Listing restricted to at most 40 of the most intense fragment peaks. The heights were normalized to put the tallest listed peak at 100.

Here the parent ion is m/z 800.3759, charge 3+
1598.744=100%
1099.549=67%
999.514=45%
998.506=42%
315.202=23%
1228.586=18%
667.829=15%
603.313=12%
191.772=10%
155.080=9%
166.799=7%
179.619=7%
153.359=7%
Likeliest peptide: KTMPVEDKSDPPEGSEEAAEPR 60%
Precursor neutral mass: 2398.106 Da
Fragment ions: b15 1598.744, b9-H2O isotope 999.514, b9-H2O 998.506, b11 1228.586

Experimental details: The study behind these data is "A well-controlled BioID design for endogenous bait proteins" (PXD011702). Material from Homo sapiens was analysed. Sample conditions: strain: HCT116; material: cells; treatment: doxorubicin and biotin; dose: doxorubicin 1 µM; biotin 50 µM; time: 24 h; medium: McCoy's 5A with dialyzed FBS; extract: streptavidin enrichment of biotinylated proteins. Proteolysis: trypsin. Instrument = Q Exactive. Note that fragments of known charge are reported as if singly charged.